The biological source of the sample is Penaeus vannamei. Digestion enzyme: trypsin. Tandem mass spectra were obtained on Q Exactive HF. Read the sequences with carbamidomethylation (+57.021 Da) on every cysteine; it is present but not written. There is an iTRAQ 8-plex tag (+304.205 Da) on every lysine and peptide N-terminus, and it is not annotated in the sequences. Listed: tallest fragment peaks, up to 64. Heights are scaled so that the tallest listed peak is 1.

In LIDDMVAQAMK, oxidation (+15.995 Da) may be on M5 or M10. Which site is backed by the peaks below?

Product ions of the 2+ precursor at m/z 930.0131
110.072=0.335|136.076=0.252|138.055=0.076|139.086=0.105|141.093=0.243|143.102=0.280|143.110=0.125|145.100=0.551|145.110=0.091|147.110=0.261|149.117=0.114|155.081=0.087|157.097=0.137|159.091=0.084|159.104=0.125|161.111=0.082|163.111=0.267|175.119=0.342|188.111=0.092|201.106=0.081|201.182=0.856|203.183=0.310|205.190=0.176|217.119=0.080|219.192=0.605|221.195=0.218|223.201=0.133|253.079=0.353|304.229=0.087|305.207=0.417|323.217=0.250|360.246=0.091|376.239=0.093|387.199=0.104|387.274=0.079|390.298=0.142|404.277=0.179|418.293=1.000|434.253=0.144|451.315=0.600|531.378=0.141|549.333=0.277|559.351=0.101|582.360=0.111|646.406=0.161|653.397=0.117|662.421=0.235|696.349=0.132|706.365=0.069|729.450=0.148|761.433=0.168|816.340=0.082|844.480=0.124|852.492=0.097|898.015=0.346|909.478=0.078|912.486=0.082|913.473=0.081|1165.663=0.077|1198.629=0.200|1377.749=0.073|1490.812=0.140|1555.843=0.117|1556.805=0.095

Modification site M5, peptide LIDDM(+15.99)VAQAMK. Fits M5, not M10: y2 at 582.360, y3 at 653.397 and y5 at 852.492.

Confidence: confident, 99%
Peak identities: {"390.298": "a1", "418.293": "b1", "451.315": "y1", "531.378": "b2", "582.360": "y2", "646.406": "b3", "653.397": "y3", "761.433": "b4", "852.492": "y5", "898.015": "precursor-CH4SO(2+)"}